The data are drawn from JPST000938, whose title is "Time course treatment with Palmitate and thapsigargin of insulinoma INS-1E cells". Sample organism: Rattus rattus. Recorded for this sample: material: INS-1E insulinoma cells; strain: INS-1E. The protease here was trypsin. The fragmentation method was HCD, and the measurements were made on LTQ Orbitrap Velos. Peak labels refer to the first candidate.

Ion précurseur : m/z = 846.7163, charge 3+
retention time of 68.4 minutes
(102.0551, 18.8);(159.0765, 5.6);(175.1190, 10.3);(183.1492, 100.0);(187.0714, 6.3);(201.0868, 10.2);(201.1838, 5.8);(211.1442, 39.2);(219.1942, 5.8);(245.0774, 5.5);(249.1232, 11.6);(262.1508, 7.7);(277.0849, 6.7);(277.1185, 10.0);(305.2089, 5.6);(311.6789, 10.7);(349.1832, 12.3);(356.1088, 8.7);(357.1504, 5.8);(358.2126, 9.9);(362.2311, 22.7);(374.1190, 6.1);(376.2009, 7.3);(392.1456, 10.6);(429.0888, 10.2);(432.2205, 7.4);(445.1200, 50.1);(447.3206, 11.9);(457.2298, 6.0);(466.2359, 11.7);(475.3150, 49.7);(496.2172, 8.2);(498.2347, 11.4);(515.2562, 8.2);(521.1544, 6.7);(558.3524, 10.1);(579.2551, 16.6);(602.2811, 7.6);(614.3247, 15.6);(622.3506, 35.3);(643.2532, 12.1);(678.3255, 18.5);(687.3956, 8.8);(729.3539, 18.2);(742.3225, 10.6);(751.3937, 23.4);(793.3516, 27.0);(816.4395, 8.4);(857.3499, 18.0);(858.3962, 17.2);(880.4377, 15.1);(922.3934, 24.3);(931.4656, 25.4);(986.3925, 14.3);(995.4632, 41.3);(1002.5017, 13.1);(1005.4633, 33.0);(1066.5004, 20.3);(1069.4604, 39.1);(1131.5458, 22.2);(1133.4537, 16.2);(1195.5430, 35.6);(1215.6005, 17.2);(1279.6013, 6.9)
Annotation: 475.32 [b2], 995.46 [b6], 1195.54 [b8], 622.35 [b3], 931.47 [b6-CH4SO], 751.39 [b4], 362.23 [b1], 1131.55 [b8-CH4SO], 1066.50 [b7], 102.06 [imm E], 857.35 [y7], 1133.45 [y9], 880.44 [b5], 986.39 [y8], 1002.50 [b7-CH4SO], 349.18 [y3], 643.25 [y5], 447.32 [a2], 742.32 [y6], 392.15 [int. FED], 175.12 [y1], 558.35 [b3-CH4SO], 358.21 [int. PIF], 687.40 [b4-CH4SO], 356.11 [int. EED-H2O], 816.44 [b5-CH4SO], 262.15 [y2], 602.28 [int. PIFED], 521.15 [int. M(ox)EED], 374.12 [int. EED], 305.21 [intact tag]
Peptide call: (itraq8)-GLM(ox)EEDAEPIFEDVMM(diox)SSR [0.45]; else (itraq8)-GLM(ox)EEDAEPIFEDVM(diox)MSSR [0.40]
Localization is not certain.
Source protein: Cohesin subunit SA (Stag1, A0A8I6ADB5) | Residues: 1189-1207 | Precursor neutral mass: 2537.127 Da